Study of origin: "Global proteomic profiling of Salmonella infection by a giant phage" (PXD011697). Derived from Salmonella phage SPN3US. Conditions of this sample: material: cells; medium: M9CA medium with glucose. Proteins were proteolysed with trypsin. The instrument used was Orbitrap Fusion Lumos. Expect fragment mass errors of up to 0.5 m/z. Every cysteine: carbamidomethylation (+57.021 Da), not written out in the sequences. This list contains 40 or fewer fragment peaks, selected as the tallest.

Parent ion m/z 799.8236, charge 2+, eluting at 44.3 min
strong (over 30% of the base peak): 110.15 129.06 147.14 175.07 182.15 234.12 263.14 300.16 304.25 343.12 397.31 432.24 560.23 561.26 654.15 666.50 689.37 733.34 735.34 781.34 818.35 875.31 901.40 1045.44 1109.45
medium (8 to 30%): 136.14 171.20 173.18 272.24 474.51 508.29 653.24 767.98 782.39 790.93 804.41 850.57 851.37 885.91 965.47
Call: AGVDM(ox)SM(ox)ADEYYSK
Match probability: 0.99
Alternative assignments: none close
Error: +3.1 ppm; Intensity explained: 38%; Bond coverage: 10 of 13; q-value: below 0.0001
Peak annotations: b2 = 129.06, imm. Y = 136.14, y1 = 147.14, y2 = 234.12, b4 = 343.12, y3 = 397.31, y4 = 560.23, y5 = 689.37, prec-H2O++ = 790.93, y6 = 804.41, y7 = 875.31, y9 = 1109.45